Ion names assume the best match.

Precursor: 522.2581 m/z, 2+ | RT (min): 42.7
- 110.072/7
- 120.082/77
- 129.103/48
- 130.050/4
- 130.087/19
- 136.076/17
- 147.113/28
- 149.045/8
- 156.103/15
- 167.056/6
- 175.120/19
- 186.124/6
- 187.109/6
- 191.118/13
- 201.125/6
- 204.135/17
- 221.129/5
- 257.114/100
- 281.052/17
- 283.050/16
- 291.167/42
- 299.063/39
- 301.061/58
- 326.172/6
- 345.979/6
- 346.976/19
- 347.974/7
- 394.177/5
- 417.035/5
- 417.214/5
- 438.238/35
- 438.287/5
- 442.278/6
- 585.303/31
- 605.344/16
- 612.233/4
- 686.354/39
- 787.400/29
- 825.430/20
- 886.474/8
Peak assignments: y1 +K = 147.113; y2 +G = 204.135; y3 +S = 291.167; y4 +F = 438.238; y5 +F = 585.303; y6 +T = 686.354; y7 +T = 787.400; y8 +V = 886.474; b2 +[Acetyl]-DV = 257.114; y1-H2O = 129.103; y1-NH3 = 130.087; y2-H2O = 186.124; y2-NH3 = 187.109; a1 = 130.050; int VT = 201.125; Imm-F = 120.082
Proposed peptide: [Acetyl]-DVTTFFSGK
Probability: 0.99
Other possibilities: none
Modifications: acetylation on the N-terminus | Elemental formula: C48H70N10O16 | Mass error: +4.3 ppm

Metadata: Derived from Homo sapiens. Cleaved with trypsin. Fragmentation = HCD.